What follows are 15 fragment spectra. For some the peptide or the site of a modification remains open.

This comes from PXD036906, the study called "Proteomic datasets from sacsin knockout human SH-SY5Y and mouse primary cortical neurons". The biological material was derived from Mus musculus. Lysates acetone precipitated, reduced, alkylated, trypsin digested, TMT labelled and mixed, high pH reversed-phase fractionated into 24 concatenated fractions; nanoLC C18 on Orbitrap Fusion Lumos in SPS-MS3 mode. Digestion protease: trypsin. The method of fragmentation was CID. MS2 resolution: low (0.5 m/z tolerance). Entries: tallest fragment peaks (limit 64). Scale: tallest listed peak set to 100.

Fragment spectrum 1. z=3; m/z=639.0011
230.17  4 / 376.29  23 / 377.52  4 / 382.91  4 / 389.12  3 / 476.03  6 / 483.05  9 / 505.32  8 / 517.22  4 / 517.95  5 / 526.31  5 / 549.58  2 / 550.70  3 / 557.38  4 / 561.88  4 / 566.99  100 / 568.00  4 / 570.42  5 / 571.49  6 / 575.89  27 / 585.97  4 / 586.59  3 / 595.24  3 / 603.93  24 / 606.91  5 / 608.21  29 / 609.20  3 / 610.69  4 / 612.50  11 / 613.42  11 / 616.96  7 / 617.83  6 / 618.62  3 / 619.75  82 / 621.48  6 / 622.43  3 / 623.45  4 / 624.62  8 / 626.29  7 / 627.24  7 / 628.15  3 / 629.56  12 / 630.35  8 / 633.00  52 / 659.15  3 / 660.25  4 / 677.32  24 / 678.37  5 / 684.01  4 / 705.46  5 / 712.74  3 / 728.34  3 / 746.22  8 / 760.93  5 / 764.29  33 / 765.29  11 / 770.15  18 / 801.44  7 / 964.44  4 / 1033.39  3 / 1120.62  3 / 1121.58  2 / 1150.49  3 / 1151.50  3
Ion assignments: y1+ at 376.29; y2+ at 505.32; y4+ at 677.32; y8++ at 557.38; b6+ at 801.44; b7+ at 964.44; b7++ at 483.05; b8++ at 526.31; b9++ at 575.89; b10++ at 619.75; b12++ at 705.46; b13++ at 770.15; b9-H2O++ at 566.99; b4-H2O+ or y9++ at 613.42; y5+ or y12++ at 764.29; prec-H2O+++ at 633.00; y4+ isotope at 678.37
Top candidate: (tmt)-SAENGIYSVSGDEK(tmt) as its M+1 isotope
ID confidence: firm, 99%
Matched intensity: 61%
Bonds covered: 7 of 13
Order taken from the database: S1-I6, G11-D12

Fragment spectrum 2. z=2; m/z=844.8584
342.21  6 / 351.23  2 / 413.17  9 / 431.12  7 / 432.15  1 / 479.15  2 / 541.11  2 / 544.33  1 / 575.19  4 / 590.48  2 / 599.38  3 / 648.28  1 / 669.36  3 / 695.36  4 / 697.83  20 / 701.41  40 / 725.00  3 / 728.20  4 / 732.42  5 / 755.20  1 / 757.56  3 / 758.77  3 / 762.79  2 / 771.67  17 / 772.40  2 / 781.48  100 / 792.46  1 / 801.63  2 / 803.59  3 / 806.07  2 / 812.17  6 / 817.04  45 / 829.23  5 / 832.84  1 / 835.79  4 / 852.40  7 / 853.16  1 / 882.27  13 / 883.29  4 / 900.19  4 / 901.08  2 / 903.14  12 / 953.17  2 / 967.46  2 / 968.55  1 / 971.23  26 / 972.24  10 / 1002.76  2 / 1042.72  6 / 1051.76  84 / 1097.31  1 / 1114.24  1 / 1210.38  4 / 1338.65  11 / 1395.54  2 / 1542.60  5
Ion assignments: y3+ at 351.23; y4+ at 479.15; b8+ at 1210.38; b9+ at 1338.65; b10+ at 1395.54; b11+ at 1542.60; prec-H2O++ at 835.79
Top candidate: (tmt)-ESESC(cam)DC(cam)LQGFQ
ID confidence: fair, 80%

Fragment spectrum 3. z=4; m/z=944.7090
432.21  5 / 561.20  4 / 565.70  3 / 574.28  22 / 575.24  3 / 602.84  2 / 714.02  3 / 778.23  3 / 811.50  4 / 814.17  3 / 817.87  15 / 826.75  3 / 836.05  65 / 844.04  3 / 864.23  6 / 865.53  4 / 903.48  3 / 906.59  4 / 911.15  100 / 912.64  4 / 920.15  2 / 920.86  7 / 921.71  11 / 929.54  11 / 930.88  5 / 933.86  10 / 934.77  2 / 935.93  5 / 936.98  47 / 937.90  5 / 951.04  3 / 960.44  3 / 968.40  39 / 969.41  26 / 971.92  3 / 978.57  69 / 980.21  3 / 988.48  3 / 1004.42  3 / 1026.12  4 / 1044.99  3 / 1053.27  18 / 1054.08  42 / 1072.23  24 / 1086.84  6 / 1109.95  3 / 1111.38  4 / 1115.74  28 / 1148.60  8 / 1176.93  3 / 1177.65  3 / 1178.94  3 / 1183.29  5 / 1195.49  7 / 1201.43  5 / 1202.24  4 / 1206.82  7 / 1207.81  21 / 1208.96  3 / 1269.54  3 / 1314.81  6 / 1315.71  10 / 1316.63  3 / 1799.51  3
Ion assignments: y4+ at 432.21; y5+ at 561.20; y10++ at 574.28; y15++ at 817.87; y17++ at 911.15; y20++ at 1053.27; b9++ at 714.02; b11++ at 836.05; b21++ at 1314.81; b26+++ at 1072.23; y12-H2O+ at 1315.71; b7+ or y18++ at 968.40
Top candidate: (tmt)-SQGTYSDTK(tmt)EN(deam)GINGELTSADRETAEEVSAR as its M+1 isotope
ID confidence: fair, 65%
Next best: (tmt)-SQGTYSDTK(tmt)ENGIN(deam)GELTSADRETAEEVSAR as its M+1 isotope (speculative, 10%); (tmt)-SQ(deam)GTYSDTK(tmt)ENGINGELTSADRETAEEVSAR as its M+1 isotope (speculative, 10%)

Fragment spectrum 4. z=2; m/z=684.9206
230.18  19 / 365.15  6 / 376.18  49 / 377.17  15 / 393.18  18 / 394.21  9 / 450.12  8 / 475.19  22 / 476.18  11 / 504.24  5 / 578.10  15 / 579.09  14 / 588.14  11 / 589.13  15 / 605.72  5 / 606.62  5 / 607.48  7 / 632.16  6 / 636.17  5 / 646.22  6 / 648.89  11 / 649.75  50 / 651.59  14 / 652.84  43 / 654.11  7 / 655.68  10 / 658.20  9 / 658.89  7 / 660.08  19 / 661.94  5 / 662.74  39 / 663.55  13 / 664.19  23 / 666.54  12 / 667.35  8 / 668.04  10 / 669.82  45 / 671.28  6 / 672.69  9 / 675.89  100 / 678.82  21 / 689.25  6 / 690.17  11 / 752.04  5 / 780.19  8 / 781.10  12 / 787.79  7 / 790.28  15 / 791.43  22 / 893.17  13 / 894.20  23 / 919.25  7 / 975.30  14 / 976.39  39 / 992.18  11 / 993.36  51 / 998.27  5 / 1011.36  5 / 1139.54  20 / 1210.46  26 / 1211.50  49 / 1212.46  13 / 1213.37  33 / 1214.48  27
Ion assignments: y1+ at 376.18; y2+ at 475.19; y3+ at 588.14; y4+ at 689.25; y5+ at 790.28; b1+ at 393.18; b2+ at 450.12; b3+ at 578.10; b5+ at 780.19; b6+ at 893.17; y4-H2O+ at 671.28; a1+ at 365.15; y7+ or b7-NH3+ at 975.30; y1+ isotope at 377.17
Top candidate: (tmt)-YGQTTLVK(tmt) as its M+1 isotope
ID confidence: firm, 99%
Matched intensity: 18%
Bonds covered: 7 of 7
Order taken from the database: none

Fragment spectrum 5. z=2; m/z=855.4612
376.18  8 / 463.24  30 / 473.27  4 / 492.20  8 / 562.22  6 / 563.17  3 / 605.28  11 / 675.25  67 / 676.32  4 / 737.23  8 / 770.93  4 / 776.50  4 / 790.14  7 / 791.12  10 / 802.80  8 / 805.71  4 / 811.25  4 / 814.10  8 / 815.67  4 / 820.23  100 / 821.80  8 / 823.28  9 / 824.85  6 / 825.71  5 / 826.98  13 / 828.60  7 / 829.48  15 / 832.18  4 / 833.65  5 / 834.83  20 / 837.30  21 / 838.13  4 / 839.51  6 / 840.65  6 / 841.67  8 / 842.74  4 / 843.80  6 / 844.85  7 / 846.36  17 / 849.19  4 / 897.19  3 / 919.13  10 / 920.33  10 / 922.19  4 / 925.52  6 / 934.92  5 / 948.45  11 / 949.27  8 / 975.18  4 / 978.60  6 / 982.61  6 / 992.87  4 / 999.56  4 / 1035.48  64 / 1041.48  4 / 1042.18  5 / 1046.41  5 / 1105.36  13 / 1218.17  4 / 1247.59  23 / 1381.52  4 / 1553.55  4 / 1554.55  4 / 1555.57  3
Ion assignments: y1+ at 376.18; y2+ at 463.24; y4+ at 675.25; y7+ at 1105.36; y9+ at 1381.52; b2+ at 492.20; b3+ at 605.28; b5+ at 920.33; b6+ at 1035.48; b8+ at 1247.59; prec-H2O++ at 846.36; y4+ isotope at 676.32
Top candidate: (tmt)-VYLWEDPN(deam)SK(tmt)
ID confidence: firm, 99%
Matched intensity: 38%
Bonds covered: 7 of 9
Order taken from the database: W4-E5, P7-N8

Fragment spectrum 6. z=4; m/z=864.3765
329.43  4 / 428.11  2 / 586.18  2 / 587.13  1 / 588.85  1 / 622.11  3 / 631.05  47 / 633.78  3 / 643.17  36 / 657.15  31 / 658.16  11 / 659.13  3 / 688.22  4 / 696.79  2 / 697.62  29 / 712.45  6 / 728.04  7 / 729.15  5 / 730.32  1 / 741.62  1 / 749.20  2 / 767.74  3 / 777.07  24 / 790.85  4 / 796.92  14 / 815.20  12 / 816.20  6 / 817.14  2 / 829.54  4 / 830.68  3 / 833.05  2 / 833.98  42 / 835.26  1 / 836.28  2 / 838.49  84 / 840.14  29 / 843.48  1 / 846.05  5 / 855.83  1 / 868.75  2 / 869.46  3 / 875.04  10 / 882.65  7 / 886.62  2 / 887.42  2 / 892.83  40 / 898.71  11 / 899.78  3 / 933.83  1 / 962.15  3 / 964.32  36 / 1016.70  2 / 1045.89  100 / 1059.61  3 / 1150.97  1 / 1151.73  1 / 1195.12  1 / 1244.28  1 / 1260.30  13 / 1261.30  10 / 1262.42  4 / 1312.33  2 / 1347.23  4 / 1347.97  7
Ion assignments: y5+ at 657.15; y6+ at 728.04; y7+ at 815.20; y8+ at 962.15; y11+ at 1260.30; y11++ at 631.05; b14-H2O++ at 868.75; y5+ isotope at 658.16; y7+ isotope at 816.20; y11+ isotope at 1261.30
Top candidate: (tmt)-DGPMC(cam)MH(cam)DNQGGAPNYYPNSFSAPEQQR
ID confidence: speculative, 10%
Next best: (tmt)-DGPMC(cam)M(cam)HDNQGGAPNYYPNSFSAPEQQR (speculative, 10%); (tmt)-DGPM(cam)C(cam)MHDNQGGAPNYYPNSFSAPEQQR (speculative, 10%)

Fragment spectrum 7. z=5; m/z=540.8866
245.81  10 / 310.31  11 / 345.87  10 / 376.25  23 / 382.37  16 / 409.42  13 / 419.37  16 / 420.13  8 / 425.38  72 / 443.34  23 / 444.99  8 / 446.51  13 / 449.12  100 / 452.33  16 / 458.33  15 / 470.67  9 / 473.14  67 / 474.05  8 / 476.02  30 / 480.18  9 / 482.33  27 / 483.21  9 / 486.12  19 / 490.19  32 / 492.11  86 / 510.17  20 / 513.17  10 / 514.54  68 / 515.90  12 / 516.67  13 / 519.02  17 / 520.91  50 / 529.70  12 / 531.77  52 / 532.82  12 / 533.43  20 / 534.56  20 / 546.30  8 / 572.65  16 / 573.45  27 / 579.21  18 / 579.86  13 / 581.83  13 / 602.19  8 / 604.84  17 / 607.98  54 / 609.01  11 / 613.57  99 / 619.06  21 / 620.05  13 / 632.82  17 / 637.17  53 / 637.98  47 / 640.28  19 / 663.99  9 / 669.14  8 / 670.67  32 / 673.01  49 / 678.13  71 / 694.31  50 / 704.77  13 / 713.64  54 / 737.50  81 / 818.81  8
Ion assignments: y1+ at 376.25; y2+ at 490.19; y3++ at 310.31; y7++ at 531.77; y8++ at 613.57; y9++ at 678.13; y10++ at 713.64; b2+ at 443.34; b4++ at 458.33; b8++ at 673.01; b9++ at 737.50; b10++ at 818.81
Top candidate: (tmt)-NVDK(tmt)NDEAEYVC(cam)IAENK(tmt) as its M+2 isotope
ID confidence: firm, 99%
Matched intensity: 29%
Bonds covered: 9 of 16
Order taken from the database: N1-V2, D3-K4, N5-E7, V11-A14

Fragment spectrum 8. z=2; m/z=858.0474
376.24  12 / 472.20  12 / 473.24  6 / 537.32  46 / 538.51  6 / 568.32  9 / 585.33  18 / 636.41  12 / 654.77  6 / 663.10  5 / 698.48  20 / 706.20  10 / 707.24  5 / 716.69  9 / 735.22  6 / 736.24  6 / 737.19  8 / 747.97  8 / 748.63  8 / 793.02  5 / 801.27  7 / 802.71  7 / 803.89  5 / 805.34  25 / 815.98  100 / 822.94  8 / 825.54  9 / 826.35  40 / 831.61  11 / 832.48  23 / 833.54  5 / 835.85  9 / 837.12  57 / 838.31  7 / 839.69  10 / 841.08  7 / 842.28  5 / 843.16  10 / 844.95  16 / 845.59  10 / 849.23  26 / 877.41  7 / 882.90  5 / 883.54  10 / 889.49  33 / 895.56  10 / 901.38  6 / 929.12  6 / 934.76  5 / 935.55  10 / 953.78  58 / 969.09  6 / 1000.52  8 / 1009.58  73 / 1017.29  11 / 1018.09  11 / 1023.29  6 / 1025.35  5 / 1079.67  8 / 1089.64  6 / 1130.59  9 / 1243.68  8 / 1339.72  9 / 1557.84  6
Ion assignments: y1+ at 376.24; y3+ at 636.41; y5+ at 832.48; y6+ at 889.49; y8+ at 1130.59; y9+ at 1243.68; b2+ at 472.20; b3+ at 585.33; b4+ at 698.48; b5+ at 826.35; b6+ at 883.54; b8+ at 1079.67; b10+ at 1339.72; y7-NH3+ at 1000.52; b3-NH3+ at 568.32; prec-H2O++ at 849.23; y5+ isotope at 833.54
Top candidate: (tmt)-ELLLQGPVFIK(tmt)
ID confidence: firm, 99%
Matched intensity: 28%
Bonds covered: 7 of 10
Order taken from the database: E1-L2, P7-V8, F9-I10

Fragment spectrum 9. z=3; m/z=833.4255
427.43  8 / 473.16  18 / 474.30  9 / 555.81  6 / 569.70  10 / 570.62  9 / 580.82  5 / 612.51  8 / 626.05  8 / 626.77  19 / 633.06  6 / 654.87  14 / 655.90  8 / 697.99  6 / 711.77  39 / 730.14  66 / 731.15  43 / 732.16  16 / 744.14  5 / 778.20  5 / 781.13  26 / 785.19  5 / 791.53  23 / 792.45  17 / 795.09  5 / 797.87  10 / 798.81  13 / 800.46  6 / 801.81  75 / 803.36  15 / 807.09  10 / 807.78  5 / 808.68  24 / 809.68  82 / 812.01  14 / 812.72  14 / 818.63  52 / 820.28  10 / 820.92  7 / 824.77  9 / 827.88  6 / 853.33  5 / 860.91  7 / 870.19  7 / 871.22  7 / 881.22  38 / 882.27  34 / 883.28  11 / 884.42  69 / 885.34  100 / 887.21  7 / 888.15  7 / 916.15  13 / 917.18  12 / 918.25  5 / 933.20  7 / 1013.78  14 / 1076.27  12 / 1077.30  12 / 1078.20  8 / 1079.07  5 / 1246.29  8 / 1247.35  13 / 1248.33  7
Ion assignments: y2+ at 473.16; y3+ at 633.06; y4+ at 730.14; y6+ at 916.15; y7+ at 1076.27; y9+ at 1246.29; y12++ at 808.68; b5+ at 744.14; b6+ at 881.22; b8++ at 569.70; b9++ at 626.05; b10++ at 654.87; b11++ at 711.77; b12++ at 791.53; b13++ at 820.28; b14++ at 884.42; a6+ at 853.33
Top candidate: (tmt)-LLAC(cam)GHPC(cam)IGLC(cam)GEPC(cam)PK(tmt) as its M+1 isotope
ID confidence: firm, 99%
Matched intensity: 32%
Bonds covered: 11 of 17
Order taken from the database: L1-G5, P7-C8, P17-K18

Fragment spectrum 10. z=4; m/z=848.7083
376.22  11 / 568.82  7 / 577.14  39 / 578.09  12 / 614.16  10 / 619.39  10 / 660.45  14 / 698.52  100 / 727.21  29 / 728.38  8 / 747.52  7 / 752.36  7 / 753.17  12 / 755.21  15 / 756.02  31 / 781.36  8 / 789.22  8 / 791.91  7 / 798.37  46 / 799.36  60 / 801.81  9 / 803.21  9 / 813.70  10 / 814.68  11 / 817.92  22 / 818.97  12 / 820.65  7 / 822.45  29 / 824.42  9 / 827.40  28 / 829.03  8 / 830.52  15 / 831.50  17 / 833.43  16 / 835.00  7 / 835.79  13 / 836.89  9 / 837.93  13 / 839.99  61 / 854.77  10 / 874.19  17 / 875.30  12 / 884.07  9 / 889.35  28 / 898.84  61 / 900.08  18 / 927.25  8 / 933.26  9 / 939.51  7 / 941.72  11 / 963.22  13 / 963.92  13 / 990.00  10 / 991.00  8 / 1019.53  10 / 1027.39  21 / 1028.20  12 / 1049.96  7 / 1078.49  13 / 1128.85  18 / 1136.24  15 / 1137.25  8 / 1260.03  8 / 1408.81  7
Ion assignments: y5+ at 577.14; y7+ at 803.21; y13++ at 698.52; y14++ at 755.21; y15++ at 799.36; y17++ at 898.84; y18++ at 963.92; y19++ at 1027.39; y20++ at 1078.49; y21++ at 1128.85; y22+++ at 801.81; y23++ at 1260.03; y23+++ at 839.99; b4+ at 614.16; b5+ at 727.21; b6+ at 874.19; b8+ at 1136.24; b8++ at 568.82; b15++ at 941.72; y16-H2O++ at 833.43; b16-H2O++ at 990.00; b14-H2O++ or y24+++ at 889.35; y5+ isotope at 578.09; b5+ isotope at 728.38; b8+ isotope at 1137.25
Top candidate: (tmt)-DTPALFN(deam)FTTQELSSNPPLATILIPPHAR
ID confidence: good, 85%
Matched intensity: 54%
Bonds covered: 14 of 28
Order taken from the database: D1-A4, L13-S14, P17-I22, P25-R29

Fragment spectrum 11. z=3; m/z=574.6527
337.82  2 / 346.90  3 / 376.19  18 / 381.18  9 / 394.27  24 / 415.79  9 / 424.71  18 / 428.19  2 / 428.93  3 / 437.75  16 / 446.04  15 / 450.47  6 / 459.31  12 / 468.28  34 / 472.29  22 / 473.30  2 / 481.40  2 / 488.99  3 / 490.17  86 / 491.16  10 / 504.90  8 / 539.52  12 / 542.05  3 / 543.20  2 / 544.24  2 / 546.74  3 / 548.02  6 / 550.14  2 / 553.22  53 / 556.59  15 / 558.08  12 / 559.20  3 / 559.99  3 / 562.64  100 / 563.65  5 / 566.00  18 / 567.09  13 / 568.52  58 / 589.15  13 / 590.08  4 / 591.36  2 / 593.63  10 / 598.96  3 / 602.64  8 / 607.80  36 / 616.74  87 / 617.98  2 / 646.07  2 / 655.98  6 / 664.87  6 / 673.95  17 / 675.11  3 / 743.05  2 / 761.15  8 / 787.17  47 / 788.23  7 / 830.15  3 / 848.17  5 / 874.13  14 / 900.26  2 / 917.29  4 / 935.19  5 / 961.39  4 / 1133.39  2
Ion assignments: y1+ at 376.19; y2+ at 490.17; y3+ at 589.15; y5+ at 761.15; y5++ at 381.18; y6+ at 848.17; y6++ at 424.71; y7+ at 935.19; y7++ at 468.28; y9++ at 553.22; b6+ at 787.17; b6++ at 394.27; b7+ at 874.13; b7++ at 437.75; b8+ at 961.39; b10+ at 1133.39; b11++ at 616.74; y6-H2O++ at 415.79; y7-H2O++ at 459.31; b10-H2O++ at 558.08; b11-H2O++ at 607.80; b8-H2O++ or y2-H2O+ at 472.29; b12++ or b5+ at 673.95; prec-H2O+++ at 568.52; y2+ isotope at 491.16; y3+ isotope at 590.08; b6+ isotope at 788.23
Top candidate: (tmt)-TATNGISSN(deam)GVNK(tmt)
ID confidence: firm, 98%
Matched intensity: 69%
Bonds covered: 7 of 12
Order taken from the database: T1-N4, G5-I6, N9-G10

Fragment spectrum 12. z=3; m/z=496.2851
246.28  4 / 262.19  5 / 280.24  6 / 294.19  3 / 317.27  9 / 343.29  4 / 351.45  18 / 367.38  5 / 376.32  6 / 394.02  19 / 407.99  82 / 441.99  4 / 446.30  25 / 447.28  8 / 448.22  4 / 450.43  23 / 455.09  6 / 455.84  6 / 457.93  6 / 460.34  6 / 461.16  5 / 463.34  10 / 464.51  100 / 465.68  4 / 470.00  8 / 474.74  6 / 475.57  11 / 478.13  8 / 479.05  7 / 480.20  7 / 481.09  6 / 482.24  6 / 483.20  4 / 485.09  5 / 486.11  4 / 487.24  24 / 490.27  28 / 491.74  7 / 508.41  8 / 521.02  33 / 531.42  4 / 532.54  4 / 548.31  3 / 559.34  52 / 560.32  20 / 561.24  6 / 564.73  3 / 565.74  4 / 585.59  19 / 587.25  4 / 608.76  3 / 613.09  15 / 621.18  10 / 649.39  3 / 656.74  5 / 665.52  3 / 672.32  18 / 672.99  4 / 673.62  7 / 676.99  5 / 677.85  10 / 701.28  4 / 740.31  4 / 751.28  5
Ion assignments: y2+ at 246.28; y3+ at 317.27; y4+ at 446.30; y6+ at 672.32; y8++ at 450.43; b1+ at 367.38; b3+ at 587.25; b4++ at 351.45; b5++ at 407.99; b6++ at 464.51; b7++ at 521.02; b8++ at 585.59; b9++ at 621.18; y5+ or a3+ at 559.34; prec-H2O+++ at 490.27; y4+ isotope at 447.28
Top candidate: (tmt)-HGYNLLLEAAR as its M+1 isotope
ID confidence: firm, 99%
Matched intensity: 58%
Bonds covered: 8 of 10
Order taken from the database: G2-Y3, A10-R11

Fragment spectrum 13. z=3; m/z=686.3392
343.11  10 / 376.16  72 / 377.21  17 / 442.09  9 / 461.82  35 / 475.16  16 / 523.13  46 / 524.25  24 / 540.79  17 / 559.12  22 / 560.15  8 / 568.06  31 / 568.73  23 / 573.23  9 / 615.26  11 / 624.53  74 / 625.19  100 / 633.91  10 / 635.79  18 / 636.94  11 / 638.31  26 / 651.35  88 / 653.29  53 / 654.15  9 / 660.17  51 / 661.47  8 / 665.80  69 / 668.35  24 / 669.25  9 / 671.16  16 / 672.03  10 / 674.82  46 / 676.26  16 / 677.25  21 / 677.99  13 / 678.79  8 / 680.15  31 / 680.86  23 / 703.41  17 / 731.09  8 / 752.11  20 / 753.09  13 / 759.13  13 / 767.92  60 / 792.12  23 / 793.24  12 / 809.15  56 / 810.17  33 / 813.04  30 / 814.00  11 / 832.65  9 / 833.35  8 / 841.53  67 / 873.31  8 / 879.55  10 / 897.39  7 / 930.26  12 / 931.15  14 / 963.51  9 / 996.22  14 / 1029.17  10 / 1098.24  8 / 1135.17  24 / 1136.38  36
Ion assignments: y1+ at 376.16; y2+ at 523.13; y3+ at 638.31; y4+ at 752.11; y5+ at 809.15; y6++ at 461.82; b8+ at 1135.17; b8++ at 568.06; b9++ at 624.53; b10++ at 653.29; b12++ at 767.92; b13++ at 841.53; b8-H2O++ at 559.12; prec-H2O+++ at 680.15; y1+ isotope at 377.21; y5+ isotope at 810.17
Top candidate: (tmt)-C(cam)FVDGS(-h2o)EEIGNDFK(tmt)
ID confidence: speculative, 30%
Next best: (tmt)-C(cam)FVD(-h2o)GSEEIGNDFK(tmt) (speculative, 25%); (tmt)-C(cam)FVDGSE(-h2o)EIGNDFK(tmt) (speculative, 15%); (tmt)-C(cam)FVDGSEE(-h2o)IGNDFK(tmt) (speculative, 15%)

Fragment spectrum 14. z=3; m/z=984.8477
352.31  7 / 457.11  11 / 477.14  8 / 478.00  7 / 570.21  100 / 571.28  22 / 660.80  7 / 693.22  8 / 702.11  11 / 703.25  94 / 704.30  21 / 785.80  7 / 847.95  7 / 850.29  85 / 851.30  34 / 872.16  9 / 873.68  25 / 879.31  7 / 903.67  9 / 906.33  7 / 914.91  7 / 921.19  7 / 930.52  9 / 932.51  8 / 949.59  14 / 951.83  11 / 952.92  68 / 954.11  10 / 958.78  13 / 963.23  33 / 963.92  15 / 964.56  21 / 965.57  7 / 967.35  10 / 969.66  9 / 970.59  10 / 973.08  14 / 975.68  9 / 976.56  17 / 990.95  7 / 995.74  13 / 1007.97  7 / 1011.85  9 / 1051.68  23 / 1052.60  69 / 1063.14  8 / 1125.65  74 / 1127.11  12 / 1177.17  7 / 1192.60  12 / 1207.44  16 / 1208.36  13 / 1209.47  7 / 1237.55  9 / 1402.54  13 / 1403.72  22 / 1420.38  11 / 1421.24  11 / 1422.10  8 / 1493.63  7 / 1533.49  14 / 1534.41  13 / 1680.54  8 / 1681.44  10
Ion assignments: y2+ at 477.14; y4+ at 703.25; y4++ at 352.31; y5+ at 850.29; y6+ at 963.23; y8+ at 1207.44; y9++ at 660.80; b2+ at 457.11; b3+ at 570.21; b10+ at 1402.54; b10++ at 702.11; b15++ at 995.74; b16++ at 1051.68; b17++ at 1125.65; b13++ or y13-H2O++ at 873.68; b3+ isotope at 571.28; y4+ isotope at 704.30; y5+ isotope at 851.30; y8+ isotope at 1208.36
Top candidate: (tmt)-NIIPFDQMTIDDLN(deam)EIFPETK(tmt)
ID confidence: tentative, 55%
Next best: (tmt)-N(deam)IIPFDQMTIDDLNEIFPETK(tmt) (speculative, 20%)

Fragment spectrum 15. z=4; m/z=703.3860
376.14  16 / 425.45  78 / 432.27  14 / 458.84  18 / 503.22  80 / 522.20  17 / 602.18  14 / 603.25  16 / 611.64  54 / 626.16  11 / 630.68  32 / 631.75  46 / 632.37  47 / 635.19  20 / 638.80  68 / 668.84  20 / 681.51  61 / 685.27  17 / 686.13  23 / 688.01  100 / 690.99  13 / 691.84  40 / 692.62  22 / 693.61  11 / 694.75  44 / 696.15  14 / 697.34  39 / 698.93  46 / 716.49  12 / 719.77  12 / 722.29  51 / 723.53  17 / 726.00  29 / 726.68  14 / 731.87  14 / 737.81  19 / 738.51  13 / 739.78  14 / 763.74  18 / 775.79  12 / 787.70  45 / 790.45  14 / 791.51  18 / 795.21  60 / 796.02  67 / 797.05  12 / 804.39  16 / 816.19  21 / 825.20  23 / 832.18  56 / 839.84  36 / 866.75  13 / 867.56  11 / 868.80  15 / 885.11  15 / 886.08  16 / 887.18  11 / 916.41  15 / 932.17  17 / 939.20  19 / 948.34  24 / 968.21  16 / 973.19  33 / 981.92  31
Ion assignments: y4+ at 522.20; y6+ at 722.29; y7+ at 916.41; y10++ at 611.64; y11++ at 668.84; y17++ at 981.92; b3++ at 425.45; b8++ at 681.51; b13++ at 948.34; b14+++ at 697.34; b17+++ at 787.70; b2-H2O+ or y12-H2O++ at 716.49; prec-H2O++++ at 698.93
Top candidate: (tmt)-K(tmt)FDLGQDVIDFTGH(cam)SLALYR
ID confidence: fair, 75%